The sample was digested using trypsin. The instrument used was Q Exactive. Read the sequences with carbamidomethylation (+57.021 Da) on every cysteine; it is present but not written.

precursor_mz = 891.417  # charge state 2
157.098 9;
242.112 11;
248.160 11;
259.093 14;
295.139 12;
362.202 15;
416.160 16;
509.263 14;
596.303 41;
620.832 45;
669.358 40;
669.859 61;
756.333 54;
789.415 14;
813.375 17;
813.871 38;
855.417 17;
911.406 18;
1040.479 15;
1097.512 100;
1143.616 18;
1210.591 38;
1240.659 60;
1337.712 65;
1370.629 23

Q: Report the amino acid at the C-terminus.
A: K (lysine).

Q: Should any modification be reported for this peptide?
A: No.

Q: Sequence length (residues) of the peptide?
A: The peptide has 17 residues.

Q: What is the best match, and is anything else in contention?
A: VGPSACIGNAVCSFNTK
Posterior probability: 99%
Could also be: -

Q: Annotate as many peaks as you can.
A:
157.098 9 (b2);
242.112 11 (int GPS);
248.160 11 (y2);
259.093 14 (unknown);
295.139 12 (unknown);
362.202 15 (y3);
416.160 16 (int PSAC);
509.263 14 (y4);
596.303 41 (y5);
620.832 45 (unknown);
669.358 40 (unknown);
669.859 61 (unknown);
756.333 54 (y6);
789.415 14 (unknown);
813.375 17 (y15++);
813.871 38 (unknown);
855.417 17 (y7);
911.406 18 (unknown);
1040.479 15 (y9);
1097.512 100 (y10);
1143.616 18 (unknown);
1210.591 38 (y11);
1240.659 60 (unknown);
1337.712 65 (unknown);
1370.629 23 (y12)